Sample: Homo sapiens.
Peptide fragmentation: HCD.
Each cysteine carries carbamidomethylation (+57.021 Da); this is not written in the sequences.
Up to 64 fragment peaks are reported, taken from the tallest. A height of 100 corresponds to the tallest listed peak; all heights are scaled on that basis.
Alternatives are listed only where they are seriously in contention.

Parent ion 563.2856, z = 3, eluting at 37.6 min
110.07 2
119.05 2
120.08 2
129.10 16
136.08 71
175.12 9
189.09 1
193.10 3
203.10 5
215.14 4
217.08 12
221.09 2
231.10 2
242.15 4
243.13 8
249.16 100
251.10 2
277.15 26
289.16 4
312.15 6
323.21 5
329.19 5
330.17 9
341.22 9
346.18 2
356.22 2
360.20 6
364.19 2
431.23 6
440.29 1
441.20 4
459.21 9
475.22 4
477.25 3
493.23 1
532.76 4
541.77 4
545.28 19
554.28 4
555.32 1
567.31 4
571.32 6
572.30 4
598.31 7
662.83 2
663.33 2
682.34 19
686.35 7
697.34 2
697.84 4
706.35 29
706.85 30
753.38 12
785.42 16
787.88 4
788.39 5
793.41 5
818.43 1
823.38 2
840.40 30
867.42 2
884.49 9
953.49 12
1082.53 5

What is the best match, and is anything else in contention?
LYSELELSAHNAANR
Confidence in the match: high, 99%

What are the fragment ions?
Imm-H = 110.07, Imm-Y = 136.08, y1 = 175.12, int SE-CO = 189.09, int EL-CO = 215.14, int SE = 217.08, int EL = 243.13, a2 = 249.16, int YS = 251.10, b2 = 277.15, y2 = 289.16, int SEL-H2O = 312.15, int SEL = 330.17, b3-H2O = 346.18, int LEL = 356.22, y3 = 360.20, b3 = 364.19, y4 = 431.23, int SELE = 459.21, b4-H2O = 475.22, y9(2+) = 477.25, b4 = 493.23, y10-H2O(2+) = 532.76, y10(2+) = 541.77, y5 = 545.28, y11(2+) = 598.31, y12(2+) = 662.83, y12(2+)+i = 663.33, y6 = 682.34, y13-H2O(2+) = 697.34, y13-NH3(2+) = 697.84, y13(2+) = 706.35, y13(2+)+i = 706.85, y7 = 753.38, y14(2+) = 787.88, y14(2+)+i = 788.39, y8-NH3 = 823.38, y8 = 840.40, y9 = 953.49, y10 = 1082.53